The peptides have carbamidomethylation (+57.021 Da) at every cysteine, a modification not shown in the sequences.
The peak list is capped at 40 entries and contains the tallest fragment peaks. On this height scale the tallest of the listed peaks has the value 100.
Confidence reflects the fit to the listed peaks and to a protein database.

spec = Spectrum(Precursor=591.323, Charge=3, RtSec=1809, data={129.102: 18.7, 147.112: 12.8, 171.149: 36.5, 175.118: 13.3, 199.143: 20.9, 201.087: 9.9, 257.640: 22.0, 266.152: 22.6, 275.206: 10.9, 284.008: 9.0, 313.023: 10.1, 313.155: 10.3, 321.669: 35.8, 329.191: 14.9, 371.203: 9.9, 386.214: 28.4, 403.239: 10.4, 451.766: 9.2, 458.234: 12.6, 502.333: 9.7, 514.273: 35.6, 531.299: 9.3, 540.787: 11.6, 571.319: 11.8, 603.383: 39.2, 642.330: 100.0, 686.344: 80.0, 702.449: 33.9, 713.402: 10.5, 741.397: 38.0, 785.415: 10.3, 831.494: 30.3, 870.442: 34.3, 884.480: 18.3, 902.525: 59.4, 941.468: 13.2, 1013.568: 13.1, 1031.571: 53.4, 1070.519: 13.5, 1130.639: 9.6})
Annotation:
m/z 147.112: y1+
m/z 275.206: y2+
m/z 502.333: y4+
m/z 603.383: y5+
m/z 702.449: y6+
m/z 831.494: y7+
m/z 902.525: y8+
m/z 451.766: y8++
m/z 1031.571: y9+
m/z 1130.639: y10+
m/z 386.214: b3+
m/z 514.273: b4+
m/z 257.640: b4++
m/z 642.330: b5+
m/z 321.669: b5++
m/z 741.397: b6+
m/z 371.203: b6++
m/z 870.442: b7+
m/z 1070.519: b9+
m/z 129.102: y1-H2O+
m/z 1013.568: y9-H2O+
m/z 313.155: b5-NH3++
m/z 713.402: a6+
m/z 201.087: internal EA
Peptide candidates:
#1 RTQQQVEAEVTNIKK (99%)
Modifications: none
Molecular formula: C74H130N24O26
Share of listed intensity explained: 68%
Bond coverage: 11 of 14
From protein: COP9 signalosome complex subunit 7b (COPS7B, Q9H9Q2)
Protein positions: 204-218
Taxon: Homo sapiens
Order not shown by the fragments: R1-Q3, N12-I13

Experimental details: Species of origin: Homo sapiens. Fragmentation: HCD.